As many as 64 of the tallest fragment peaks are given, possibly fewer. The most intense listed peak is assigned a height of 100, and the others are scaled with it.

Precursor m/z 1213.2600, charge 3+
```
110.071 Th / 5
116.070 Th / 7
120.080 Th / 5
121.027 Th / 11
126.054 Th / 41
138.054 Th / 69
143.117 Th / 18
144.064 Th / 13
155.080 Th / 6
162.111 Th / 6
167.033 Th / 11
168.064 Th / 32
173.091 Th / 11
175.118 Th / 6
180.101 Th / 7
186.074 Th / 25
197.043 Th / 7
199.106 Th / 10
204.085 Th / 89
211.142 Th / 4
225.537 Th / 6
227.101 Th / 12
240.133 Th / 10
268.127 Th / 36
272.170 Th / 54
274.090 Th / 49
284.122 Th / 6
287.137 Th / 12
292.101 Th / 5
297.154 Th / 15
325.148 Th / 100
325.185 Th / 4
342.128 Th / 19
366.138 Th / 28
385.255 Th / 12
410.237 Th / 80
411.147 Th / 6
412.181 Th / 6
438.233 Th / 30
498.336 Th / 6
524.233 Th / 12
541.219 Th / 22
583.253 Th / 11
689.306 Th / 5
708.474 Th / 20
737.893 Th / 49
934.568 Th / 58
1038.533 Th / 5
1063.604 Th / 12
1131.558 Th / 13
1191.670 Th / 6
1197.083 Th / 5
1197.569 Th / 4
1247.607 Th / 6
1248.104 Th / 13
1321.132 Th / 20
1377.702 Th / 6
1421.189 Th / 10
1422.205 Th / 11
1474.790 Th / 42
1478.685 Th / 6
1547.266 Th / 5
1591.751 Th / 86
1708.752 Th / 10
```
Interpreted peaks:
175.118,y1 +R
272.170,y2 +P
385.255,y3 +I
498.336,y4 +L
708.474,y6 +PI
934.568,y8 +PE
1063.604,y9 +E
1191.670,y10 +Q
1474.790,y13 +PGE
737.893,y13 2+
1038.533,y18 2+
1131.558,y20 2+ +AD
1197.083,y21 2+ +M
1247.607,y22 2+ +T
1321.132,y23 2+ +F
1421.189,y25 2+ +SI
1478.685,y26 2+ +D
1591.751,y28 2+ +PE
268.127,b3-H2O
325.148,b4-H2O
438.233,b5-H2O
155.080,int. PG
199.106,int. PE-CO
211.142,int. IP
227.101,int. PE
284.122,int. PGE
342.128,int. PED
412.181,int. PGEQ
541.219,int. PGEQE
689.306,int. PEDSIF
120.080,F immonium
1248.104,y22 2+ isotope
Rank 1: Q[Deamidated]GVGIPEDSIFTMADRGEC[Carbamidomethyl]VPGEQEPEPILIPR
Certainty: fair, 65%
Alternatives: QGVGIPEDSIFTMADRGEC[Carbamidomethyl]VPGEQEPEPILIPR via the M+1 peak (speculative, 35%)

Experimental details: Sample source (organism): Homo sapiens. Recorded for this sample: material: urine; clinical group: healthy; extract: endogenous peptide fraction (ultrafiltrate); fraction: fraction 6; method: LC-MS/MS, Q Exactive. How were the ions fragmented? By HCD.